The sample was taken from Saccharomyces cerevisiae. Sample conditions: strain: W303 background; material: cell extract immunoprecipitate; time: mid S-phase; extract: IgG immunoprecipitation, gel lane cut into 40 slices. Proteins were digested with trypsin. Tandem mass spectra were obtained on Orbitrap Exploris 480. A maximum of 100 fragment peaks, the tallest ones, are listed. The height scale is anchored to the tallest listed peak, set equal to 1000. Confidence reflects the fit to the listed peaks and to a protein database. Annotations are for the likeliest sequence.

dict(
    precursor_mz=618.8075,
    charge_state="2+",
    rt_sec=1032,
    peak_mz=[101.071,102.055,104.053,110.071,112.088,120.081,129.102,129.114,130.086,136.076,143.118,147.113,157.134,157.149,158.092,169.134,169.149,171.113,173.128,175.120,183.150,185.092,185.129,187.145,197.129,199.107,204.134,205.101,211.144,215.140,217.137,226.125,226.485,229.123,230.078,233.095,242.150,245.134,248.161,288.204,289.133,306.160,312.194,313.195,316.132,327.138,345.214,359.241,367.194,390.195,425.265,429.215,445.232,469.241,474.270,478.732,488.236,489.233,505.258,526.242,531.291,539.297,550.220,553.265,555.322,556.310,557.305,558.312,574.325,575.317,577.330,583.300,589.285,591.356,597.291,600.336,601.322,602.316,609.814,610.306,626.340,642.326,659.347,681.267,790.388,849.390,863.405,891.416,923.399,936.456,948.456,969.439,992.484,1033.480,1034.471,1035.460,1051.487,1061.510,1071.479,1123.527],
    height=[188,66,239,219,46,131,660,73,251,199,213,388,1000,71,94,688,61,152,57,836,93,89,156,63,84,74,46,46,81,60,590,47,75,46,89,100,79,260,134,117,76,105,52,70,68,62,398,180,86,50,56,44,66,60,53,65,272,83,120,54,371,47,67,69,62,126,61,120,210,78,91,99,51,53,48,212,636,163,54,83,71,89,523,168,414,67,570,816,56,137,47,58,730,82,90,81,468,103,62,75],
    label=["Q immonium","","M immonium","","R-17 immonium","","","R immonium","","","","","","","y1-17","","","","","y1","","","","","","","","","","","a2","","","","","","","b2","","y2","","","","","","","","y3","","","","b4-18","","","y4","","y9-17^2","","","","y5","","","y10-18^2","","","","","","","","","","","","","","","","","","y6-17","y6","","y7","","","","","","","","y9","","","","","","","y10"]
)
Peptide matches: {"LMTTMQGDALR": "very strong, 99%"}
Mods: none; Formula: C50H89N15O17S2; Theoretical neutral mass: 1235.6002 Da; Backbone bonds with an ion: 9 of 10